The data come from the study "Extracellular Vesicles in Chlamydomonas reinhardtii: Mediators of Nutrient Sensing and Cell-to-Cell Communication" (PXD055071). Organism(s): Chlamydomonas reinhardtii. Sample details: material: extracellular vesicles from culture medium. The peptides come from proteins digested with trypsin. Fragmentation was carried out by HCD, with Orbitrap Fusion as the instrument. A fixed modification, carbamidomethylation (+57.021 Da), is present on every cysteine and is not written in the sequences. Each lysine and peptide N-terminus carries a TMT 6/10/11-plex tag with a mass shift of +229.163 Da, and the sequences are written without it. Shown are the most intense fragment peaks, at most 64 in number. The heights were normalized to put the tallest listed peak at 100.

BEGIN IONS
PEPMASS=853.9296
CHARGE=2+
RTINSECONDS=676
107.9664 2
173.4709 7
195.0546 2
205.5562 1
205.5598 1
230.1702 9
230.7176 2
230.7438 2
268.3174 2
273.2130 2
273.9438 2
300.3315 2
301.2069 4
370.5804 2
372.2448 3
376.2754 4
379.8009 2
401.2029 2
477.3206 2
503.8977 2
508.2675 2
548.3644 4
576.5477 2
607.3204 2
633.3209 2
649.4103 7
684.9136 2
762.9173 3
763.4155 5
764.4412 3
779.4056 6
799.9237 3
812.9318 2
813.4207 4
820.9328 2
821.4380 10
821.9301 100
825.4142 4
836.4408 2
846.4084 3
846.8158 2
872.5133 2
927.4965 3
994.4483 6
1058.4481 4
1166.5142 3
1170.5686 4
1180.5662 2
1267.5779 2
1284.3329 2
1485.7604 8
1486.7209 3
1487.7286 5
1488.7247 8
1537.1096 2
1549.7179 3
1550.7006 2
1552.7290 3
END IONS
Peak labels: y1+ (376.2754) | y2+ (477.3206) | y3+ (548.3644) | y4+ (649.4103) | y5+ (764.4412) | y6+ (927.4965) | b1+ (301.2069) | b2+ (372.2448) | b4+ (633.3209) | b7+ (1058.4481) | y8-CH4SO+ (1170.5686) | b7-CH4SO+ (994.4483) | b10-CH4SO+ (1267.5779) | a1+ (273.2130) | precursor-CH4SO++ (821.9301) | cleaved tag (230.1702)
What it could be:
1) AATCM[+15.9949]YDTATK (confidence 90%)
Modifications: oxidation on M5
Chemical formula: C66[13C]8H121N15[15N]2O24S2
Theoretical neutral mass: 1705.8421 Da
Mass error: +1.5 ppm
Cleavages seen: 9 of 10
From protein: EGF-like domain-containing protein (CHLRE_15g635950v5, A0A2K3CWF9)
Residues: 231-241
Species: Chlamydomonas reinhardtii
Observed mass: 1705.845 Da